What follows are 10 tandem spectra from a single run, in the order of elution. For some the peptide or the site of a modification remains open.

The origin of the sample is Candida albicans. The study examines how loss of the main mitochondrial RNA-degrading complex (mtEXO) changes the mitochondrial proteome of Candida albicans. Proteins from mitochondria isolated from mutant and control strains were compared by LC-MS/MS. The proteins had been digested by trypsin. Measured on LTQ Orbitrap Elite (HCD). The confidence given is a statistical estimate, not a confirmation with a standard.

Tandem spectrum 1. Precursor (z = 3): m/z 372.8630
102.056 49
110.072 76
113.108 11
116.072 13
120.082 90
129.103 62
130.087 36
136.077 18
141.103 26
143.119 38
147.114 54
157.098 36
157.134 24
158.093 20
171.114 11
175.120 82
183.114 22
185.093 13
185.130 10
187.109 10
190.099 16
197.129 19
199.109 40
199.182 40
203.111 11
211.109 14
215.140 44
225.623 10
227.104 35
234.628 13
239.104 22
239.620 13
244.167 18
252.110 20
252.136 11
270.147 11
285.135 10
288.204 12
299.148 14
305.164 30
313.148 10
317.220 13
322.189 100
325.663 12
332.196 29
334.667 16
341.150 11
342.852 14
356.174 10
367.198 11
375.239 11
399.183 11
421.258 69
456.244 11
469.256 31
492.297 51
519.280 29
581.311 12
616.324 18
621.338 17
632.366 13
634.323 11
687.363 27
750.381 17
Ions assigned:
y1	175.120
H immonium	110.072
E immonium	102.056
a2	143.119
y1-17	158.093
Y immonium	136.077
y5	581.311
b2	171.114
Matches:
1) GLPEHYGVSR selected as M+2 (outside chance, 20%)
2) LTSPGSNQANK (outside chance, 10%)

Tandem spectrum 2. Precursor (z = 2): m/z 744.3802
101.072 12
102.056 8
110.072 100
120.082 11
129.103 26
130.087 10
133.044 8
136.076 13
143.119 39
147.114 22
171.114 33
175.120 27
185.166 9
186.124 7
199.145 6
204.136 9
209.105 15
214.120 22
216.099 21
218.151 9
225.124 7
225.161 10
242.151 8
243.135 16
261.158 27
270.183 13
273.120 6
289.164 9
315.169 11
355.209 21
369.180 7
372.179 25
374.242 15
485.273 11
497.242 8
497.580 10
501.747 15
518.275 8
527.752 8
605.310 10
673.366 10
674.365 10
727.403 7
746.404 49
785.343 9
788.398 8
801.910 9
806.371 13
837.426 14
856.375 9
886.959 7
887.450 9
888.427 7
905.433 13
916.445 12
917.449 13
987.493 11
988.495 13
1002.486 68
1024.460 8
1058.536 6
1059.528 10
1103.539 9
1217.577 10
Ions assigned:
H immonium	110.072
y9	1002.486
a2	143.119
b2	171.114
y1-18	129.103
y1	147.114
internal-VN	214.120
y3	355.209
internal-NT	216.099
y9^2	501.747
internal-HA	209.105
b3	270.183
Y immonium	136.076
y8	905.433
b5	485.273
internal-VNT	315.169
y1-17	130.087
y5	605.310
y11	1217.577
y2	218.151
y10	1103.539
y4	518.275
internal-VN-28	186.124
Matches:
1) GIVNTPGGWSYHAK selected as M+1 (secure, 99%)
Calculated monoisotopic mass: 1485.7365 Da
Bonds covered: 10 of 13
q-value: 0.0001
Order not shown by the fragments: G1-I2, G7-W9

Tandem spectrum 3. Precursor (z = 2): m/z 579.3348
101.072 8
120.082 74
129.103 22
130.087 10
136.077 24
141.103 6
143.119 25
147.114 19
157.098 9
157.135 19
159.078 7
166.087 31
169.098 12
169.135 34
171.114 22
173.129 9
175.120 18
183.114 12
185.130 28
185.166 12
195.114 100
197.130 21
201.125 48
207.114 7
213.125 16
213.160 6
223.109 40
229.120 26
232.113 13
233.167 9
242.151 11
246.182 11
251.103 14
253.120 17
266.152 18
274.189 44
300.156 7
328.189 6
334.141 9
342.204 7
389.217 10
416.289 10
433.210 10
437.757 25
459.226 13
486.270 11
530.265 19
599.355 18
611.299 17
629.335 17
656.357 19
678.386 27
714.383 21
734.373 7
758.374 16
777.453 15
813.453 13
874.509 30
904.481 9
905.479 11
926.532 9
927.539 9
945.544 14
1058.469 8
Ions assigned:
a2	201.125
y2	274.189
b2	229.120
y6	714.383
y1	175.120
y5	599.355
y7	813.453
y4	486.270
y3	389.217
y8 iso1	927.539
y8	926.532
b3	342.204
Matches:
1) EVIVDLPDVR selected as M+3 (secure, 99%)
Calculated monoisotopic mass: 1153.6343 Da
Bonds covered: 8 of 9
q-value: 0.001
Order not shown by the fragments: E1-V2

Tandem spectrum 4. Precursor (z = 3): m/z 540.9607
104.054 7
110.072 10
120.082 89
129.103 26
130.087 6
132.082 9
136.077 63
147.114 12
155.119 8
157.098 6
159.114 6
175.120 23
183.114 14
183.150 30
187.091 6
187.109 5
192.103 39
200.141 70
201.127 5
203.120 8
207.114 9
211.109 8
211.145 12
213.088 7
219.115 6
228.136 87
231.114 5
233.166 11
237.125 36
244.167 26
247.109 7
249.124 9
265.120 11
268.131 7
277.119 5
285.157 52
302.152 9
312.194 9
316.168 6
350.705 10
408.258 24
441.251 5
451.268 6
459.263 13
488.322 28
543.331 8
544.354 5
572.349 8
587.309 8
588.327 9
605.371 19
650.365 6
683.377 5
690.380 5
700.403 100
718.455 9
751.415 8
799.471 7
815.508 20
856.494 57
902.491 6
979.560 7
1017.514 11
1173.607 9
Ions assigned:
F immonium	120.082
Y immonium	136.077
y1	175.120
y8	1017.514
H immonium	110.072
y4	588.327
y10	1173.607
y10^2	587.309
a2	159.114
b3-18	316.168
y3	451.268
y7	902.491
b2	187.109
Matches:
1) VSFIGVDSNLHYIR selected as M+1 (probable, 85%)
Calculated monoisotopic mass: 1618.8467 Da
Bonds covered: 7 of 13
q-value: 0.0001
Order not shown by the fragments: V1-S2, F3-I4, G5-V6, S8-L10, Y12-I13

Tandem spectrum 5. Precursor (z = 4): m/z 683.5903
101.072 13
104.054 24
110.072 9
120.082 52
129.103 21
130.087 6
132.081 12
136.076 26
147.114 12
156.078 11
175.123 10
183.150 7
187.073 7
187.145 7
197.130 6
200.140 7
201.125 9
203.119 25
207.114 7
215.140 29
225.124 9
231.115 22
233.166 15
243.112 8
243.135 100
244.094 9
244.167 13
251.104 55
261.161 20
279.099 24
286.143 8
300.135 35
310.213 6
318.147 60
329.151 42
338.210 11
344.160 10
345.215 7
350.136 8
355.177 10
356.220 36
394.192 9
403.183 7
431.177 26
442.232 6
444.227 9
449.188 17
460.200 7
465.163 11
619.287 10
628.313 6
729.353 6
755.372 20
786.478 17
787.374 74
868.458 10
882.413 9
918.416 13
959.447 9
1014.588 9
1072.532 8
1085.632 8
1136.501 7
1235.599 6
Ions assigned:
Y immonium	136.076
y1-18	129.103
b7	755.372
Q immonium	101.072
y1	147.114
b8	868.458
y9	959.447
H immonium	110.072
y16^2	882.413
y10	1072.532
y7	729.353
y1-17	130.087
b4	442.232
y11	1235.599
Matches:
1) KSPEGQQIVADVDQYLTEHSSAAEK selected as M+1 (probable, 90%)
Calculated monoisotopic mass: 2729.3144 Da
Bonds covered: 9 of 24
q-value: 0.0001
Order not shown by the fragments: K1-E4, G5-Q7, A10-Q14, T17-E18, H19-E24

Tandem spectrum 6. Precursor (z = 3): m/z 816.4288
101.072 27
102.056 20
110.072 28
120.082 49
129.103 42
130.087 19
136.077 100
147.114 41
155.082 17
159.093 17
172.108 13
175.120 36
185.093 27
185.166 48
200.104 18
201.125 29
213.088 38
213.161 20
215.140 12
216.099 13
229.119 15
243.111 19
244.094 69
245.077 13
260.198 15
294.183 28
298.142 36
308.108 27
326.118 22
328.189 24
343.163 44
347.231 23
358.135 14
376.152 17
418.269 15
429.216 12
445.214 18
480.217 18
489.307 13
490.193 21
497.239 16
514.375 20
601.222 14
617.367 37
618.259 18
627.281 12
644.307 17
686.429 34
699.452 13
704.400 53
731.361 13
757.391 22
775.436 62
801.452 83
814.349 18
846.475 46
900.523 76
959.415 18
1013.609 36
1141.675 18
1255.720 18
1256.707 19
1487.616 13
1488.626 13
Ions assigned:
Y immonium	136.077
F immonium	120.082
a2	185.166
internal-DIN	343.163
y1-18	129.103
y1	147.114
H immonium	110.072
y2	294.183
b3	328.189
E immonium	102.056
b2	213.161
y1-17	130.087
y7^2	480.217
W immonium	159.093
Matches:
1) LVDINHSKPGLEAIYNSWDFK selected as M+1 (outside chance, 30%)
2) IVDINHSKPGLEAIYNSWDFK selected as M+1 (outside chance, 30%)

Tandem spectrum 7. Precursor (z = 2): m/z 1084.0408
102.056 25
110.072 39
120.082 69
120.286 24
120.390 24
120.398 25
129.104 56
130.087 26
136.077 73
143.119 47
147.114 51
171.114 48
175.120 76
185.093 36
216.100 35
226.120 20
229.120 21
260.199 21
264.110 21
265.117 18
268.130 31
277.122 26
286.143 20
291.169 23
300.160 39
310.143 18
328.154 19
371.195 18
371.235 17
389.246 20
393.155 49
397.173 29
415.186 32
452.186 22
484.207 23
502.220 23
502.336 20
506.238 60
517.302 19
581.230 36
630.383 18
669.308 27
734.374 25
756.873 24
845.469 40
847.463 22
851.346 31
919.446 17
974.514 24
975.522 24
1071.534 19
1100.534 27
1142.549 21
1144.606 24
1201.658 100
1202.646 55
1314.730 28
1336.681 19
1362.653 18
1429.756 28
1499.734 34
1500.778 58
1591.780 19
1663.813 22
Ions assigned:
y11	1201.658
Y immonium	136.077
y14	1500.778
y1-18	129.104
y1	147.114
y7	845.469
internal-ADI	300.160
b2	185.093
b4	415.186
b3-18	268.130
b8	851.346
b4-18	397.173
y13	1429.756
y12	1314.730
y1-17	130.087
E immonium	102.056
y8 iso1	975.522
y10	1144.606
y8	974.514
b5	502.220
b5-18	484.207
y2	260.199
y3	389.246
b3	286.143
internal-PTE	328.154
y4	517.302
internal-PTE-18	310.143
y5	630.383
internal-IQE	371.195
y3-18	371.235
Matches:
1) SPTESYADIGGLESQIQEIK selected as M+2 (secure, 99%)
Calculated monoisotopic mass: 2164.0536 Da
Bonds covered: 16 of 19
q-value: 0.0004
Order not shown by the fragments: S1-P2, G11-L12, S14-Q15

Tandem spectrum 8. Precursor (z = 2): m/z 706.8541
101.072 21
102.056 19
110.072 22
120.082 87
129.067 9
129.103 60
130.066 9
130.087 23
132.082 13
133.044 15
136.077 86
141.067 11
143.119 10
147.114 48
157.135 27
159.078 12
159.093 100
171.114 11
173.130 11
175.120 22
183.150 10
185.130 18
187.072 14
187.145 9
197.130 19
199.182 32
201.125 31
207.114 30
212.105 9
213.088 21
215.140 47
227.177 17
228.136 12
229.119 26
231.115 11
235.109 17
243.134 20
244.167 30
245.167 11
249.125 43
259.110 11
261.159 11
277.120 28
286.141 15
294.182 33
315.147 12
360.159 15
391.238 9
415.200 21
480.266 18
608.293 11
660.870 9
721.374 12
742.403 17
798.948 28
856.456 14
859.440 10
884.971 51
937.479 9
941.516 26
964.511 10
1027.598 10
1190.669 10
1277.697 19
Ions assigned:
F immonium	120.082
Y immonium	136.077
y1-18	129.103
y1	147.114
a2	249.125
y2	244.167
b2	277.120
y1-17	130.087
a1	102.056
y2 iso1	245.167
b2-18	259.110
y7	859.440
y3	391.238
Matches:
1) EFLYTYGFFPK selected as M+1 (favoured, 70%)

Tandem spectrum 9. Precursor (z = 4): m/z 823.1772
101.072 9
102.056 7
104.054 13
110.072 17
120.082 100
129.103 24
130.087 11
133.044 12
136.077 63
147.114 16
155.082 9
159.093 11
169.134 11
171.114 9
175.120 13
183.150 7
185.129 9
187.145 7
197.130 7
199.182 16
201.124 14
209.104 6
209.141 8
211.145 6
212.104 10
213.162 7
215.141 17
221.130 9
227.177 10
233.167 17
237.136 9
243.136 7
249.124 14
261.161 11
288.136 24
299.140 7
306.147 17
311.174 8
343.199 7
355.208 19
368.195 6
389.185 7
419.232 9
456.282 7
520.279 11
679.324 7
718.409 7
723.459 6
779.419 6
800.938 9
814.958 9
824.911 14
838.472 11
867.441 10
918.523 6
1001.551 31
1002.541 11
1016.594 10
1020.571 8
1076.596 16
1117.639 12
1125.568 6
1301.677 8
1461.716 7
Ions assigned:
F immonium	120.082
Y immonium	136.077
y9	1001.551
y1-18	129.103
b3-18	288.136
y3	355.208
internal-FI-28	233.167
H immonium	110.072
internal-IT	215.141
b3	306.147
internal-LI-28	199.182
y1	147.114
y2-17	201.124
M immonium	104.054
C(cam) immonium	133.044
internal-FI	261.161
b5	520.279
y1-17	130.087
y8	838.472
internal-PV-28	169.134
internal-LI	227.177
internal-PGG	212.104
internal-PG	155.082
internal-VA	171.114
b4	419.232
internal-AL	185.129
internal-VPGG	311.174
y12	1301.677
internal-IT-28	187.145
y13	1461.716
internal-PV	197.130
internal-HA	209.104
internal-PGGVG	368.195
y7	723.459
Matches:
1) ASFITPVPGGVGPMTVAMLC(cam)SNVYDAALIHAK selected as M+2 (probable, 90%)
Calculated monoisotopic mass: 3286.6552 Da
Bonds covered: 10 of 31
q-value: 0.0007
Order not shown by the fragments: A1-F3, P6-L19, S21-V23, A26-I29, H30-A31

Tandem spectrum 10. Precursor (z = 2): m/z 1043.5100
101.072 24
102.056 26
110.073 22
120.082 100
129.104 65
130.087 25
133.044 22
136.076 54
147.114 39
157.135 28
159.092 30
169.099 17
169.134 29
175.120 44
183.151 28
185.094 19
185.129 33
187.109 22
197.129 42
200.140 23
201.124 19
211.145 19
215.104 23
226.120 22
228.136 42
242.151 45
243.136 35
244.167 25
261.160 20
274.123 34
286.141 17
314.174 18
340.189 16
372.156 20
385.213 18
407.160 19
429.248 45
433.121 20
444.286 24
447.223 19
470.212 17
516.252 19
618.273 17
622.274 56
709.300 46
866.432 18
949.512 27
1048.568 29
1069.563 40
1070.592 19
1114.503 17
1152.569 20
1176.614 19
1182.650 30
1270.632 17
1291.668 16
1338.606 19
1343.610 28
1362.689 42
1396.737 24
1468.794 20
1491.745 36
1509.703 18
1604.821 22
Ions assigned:
F immonium	120.082
y1-18	129.104
y5	622.274
y6	709.300
y1	147.114
b3	274.123
y12	1343.610
E immonium	102.056
y1-17	130.087
C(cam) immonium	133.044
b5	516.252
Matches:
1) MAALELLSTFAEVSPSMC(cam)K selected as M+1 (favoured, 75%)